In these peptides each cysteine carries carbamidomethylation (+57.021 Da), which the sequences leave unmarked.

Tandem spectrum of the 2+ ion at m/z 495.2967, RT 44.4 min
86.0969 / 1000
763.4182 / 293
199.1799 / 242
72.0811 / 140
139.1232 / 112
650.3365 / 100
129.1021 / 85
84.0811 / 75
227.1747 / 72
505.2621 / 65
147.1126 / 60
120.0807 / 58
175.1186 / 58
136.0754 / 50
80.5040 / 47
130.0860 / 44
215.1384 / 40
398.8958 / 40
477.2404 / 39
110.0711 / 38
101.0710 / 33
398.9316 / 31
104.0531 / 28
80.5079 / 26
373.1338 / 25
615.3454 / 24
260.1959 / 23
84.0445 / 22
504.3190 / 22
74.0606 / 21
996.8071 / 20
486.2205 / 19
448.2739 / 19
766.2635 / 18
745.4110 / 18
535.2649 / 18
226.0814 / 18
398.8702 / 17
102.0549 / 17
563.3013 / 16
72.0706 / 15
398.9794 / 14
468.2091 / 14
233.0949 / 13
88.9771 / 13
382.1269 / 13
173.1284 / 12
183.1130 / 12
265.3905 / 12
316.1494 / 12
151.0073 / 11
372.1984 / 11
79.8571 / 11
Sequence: LLLSDSTIK (confidence 0.99)
Monoisotopic mass: 988.5805 Da
Precursor error: -1.6 ppm
Matched intensity: 65%
Bonds covered: 6 of 8
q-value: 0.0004
Protein match: Acetyl-CoA carboxylase (A0A3Q0KKN1)
Residues: 2894-2902
Neutral mass: 988.579 Da
Fragment annotation:
* 147.11 = y1 +K
* 260.20 = y2 +I
* 448.27 = y4 +ST
* 563.30 = y5 +D
* 650.34 = y6 +S
* 763.42 = y7 +L
* 227.17 = b2 +LL
* 129.10 = y1-H2O
* 130.09 = y1-NH3
* 745.41 = y7-H2O
* 199.18 = a2
* 215.14 = internal-TI
* 316.15 = internal-LSD
* 74.06 = T immonium
* 84.08 = K-NH3 immonium
* 86.10 = L/I immonium

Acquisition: Sample from Schistosoma mansoni. Sample conditions: material: esophageal fragment of adult worm; time: adult, 45 days after mouse infection. Protease: trypsin. Mass spectrometer used: Q Exactive HF.